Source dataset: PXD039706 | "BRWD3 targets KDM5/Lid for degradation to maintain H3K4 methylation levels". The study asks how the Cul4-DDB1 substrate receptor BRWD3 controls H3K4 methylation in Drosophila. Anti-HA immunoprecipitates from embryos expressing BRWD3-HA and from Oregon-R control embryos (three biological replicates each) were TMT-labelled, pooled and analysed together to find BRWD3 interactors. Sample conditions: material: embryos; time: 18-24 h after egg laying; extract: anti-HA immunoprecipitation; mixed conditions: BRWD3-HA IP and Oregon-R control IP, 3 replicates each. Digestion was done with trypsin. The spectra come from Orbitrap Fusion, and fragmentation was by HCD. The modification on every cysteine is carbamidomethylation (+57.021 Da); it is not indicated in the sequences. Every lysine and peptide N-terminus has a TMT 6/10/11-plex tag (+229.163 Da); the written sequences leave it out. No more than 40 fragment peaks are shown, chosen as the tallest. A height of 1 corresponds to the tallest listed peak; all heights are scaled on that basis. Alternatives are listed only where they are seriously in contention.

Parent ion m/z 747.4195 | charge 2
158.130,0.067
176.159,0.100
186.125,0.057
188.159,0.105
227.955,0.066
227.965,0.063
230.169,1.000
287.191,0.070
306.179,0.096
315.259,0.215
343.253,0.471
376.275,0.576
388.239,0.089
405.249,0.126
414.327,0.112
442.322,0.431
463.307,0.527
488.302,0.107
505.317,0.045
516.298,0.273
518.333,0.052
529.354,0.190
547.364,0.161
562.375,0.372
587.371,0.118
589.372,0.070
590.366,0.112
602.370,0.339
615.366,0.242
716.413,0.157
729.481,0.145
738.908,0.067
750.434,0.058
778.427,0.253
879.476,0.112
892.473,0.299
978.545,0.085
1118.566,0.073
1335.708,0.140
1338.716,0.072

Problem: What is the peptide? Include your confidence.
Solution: GTQVYNPEK, 0.99

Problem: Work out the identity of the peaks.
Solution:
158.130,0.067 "?"
176.159,0.100 "?"
186.125,0.057 "?"
188.159,0.105 "?"
227.955,0.066 "?"
227.965,0.063 "?"
230.169,1.000 "intact tag"
287.191,0.070 "b_1+"
306.179,0.096 "?"
315.259,0.215 "?"
343.253,0.471 "?"
376.275,0.576 "y_1+"
388.239,0.089 "b_2+"
405.249,0.126 "?"
414.327,0.112 "?"
442.322,0.431 "?"
463.307,0.527 "?"
488.302,0.107 "a_3+"
505.317,0.045 "y_2+"
516.298,0.273 "b_3+"
518.333,0.052 "?"
529.354,0.190 "?"
547.364,0.161 "?"
562.375,0.372 "?"
587.371,0.118 "a_4+"
589.372,0.070 "?"
590.366,0.112 "?"
602.370,0.339 "y_3+"
615.366,0.242 "b_4+"
716.413,0.157 "y_4+"
729.481,0.145 "?"
738.908,0.067 "parent-NH3++"
750.434,0.058 "a_5+"
778.427,0.253 "b_5+"
879.476,0.112 "y_5+"
892.473,0.299 "b_6+"
978.545,0.085 "y_6+"
1118.566,0.073 "b_8+"
1335.708,0.140 "?"
1338.716,0.072 "?"

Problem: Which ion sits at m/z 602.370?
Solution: The m/z 602.370 peak is y_3+, meaning the last 3 residues (PEK), charge 1+.

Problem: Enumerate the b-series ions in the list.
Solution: b1, b2, b3, b4, b5, b6 and b8.

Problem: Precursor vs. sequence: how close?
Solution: The theoretical m/z is 747.4218, which gives an error of -3.1 ppm.

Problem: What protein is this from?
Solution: U5 small nuclear ribonucleoprotein 200 kDa helicase (Brr2, Q9VUV9), residues 830 to 838.